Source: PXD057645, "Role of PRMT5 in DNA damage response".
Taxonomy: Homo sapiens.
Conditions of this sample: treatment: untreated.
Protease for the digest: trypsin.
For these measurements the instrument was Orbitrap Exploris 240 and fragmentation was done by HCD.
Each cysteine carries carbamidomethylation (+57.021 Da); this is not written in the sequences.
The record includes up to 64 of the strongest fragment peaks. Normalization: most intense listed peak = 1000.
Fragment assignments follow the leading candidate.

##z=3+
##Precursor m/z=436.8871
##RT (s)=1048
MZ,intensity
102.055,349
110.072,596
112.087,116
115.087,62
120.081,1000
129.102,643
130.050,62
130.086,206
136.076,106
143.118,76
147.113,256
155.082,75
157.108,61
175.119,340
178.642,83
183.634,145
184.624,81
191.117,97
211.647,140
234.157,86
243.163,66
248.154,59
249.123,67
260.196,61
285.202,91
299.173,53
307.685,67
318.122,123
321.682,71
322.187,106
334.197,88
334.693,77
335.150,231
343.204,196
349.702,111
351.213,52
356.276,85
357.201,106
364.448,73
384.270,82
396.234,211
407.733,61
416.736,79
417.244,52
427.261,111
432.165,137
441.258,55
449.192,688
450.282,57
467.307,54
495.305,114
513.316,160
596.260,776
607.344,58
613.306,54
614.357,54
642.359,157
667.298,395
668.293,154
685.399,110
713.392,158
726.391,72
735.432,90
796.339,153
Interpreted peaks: 102.055 -> Imm-E, 112.087 -> Imm-R-NH3, 120.081 -> Imm-F, 157.108 -> y1-H2O, 175.119 -> y1, 183.634 -> b3-H2O²⁺, 248.154 -> b4-H2O²⁺, 285.202 -> b2, 318.122 -> y2-NH3, 321.682 -> b5²⁺, 335.150 -> y2, 356.276 -> a3, 357.201 -> b6²⁺, 384.270 -> b3, 432.165 -> y3-NH3, 449.192 -> y3, 495.305 -> b4-H2O, 513.316 -> b4, 596.260 -> y4, 642.359 -> b5, 667.298 -> y5, 685.399 -> a6, 713.392 -> b6, 796.339 -> y6
Best match: RKVEEAFNCR, 0.99
Chemical formula: C54H89N19O17S; Calculated monoisotopic mass: 1307.6405 Da; Mass error: -0.8 ppm; From protein: Thimet oligopeptidase (THOP1, P52888); Position in protein: 238-247; Order not shown by the fragments: R1-K2